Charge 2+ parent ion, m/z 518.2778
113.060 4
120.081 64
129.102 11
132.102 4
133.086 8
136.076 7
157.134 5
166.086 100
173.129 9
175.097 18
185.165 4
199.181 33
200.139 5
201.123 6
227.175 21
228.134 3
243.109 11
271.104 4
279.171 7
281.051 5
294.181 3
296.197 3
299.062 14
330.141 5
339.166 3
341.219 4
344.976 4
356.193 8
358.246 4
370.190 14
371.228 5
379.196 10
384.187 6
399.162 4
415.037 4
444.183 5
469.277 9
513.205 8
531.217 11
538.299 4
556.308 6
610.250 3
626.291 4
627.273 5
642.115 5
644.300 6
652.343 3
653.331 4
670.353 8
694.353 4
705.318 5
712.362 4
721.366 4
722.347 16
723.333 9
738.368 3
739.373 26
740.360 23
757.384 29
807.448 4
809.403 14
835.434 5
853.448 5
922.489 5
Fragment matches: y1 +F 166.086; y2 +I 279.171; b2 +IL 227.175; b3 +N 341.219; b4 +Q 469.277; b5 +S 556.308; b6 +N 670.353; b7 +S 757.384; b5-H2O 538.299; b6-H2O 652.343; b6-NH3 653.331; b7-H2O 739.373; b7-NH3 740.360; b8-NH3 853.448; a2 199.181; SI-CO internal 173.129; LN-CO internal 200.139; SI internal 201.123; LN internal 228.134; NQ internal 243.109; NQS internal 330.141; LNQ internal 356.193; NQSN internal 444.183; imm. F 120.081
Ranking:
1. ILNQSNSIF (confidence 0.99)
Calculated mass: 1034.5397 Da; Share of listed intensity explained: 61%; From protein: Vitamin K epoxide reductase complex subunit 1 (VKORC1, Q9BQB6); Residues: 75-83; Species: Homo sapiens

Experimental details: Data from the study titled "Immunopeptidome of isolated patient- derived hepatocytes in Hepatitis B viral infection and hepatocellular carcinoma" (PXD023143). Species sampled: Homo sapiens. The sample: extract: HLA-I bound peptides (immunoprecipitation). The spectra come from peptides that were not subjected to protease digestion. Instrument = Orbitrap Fusion Lumos; fragmentation = HCD.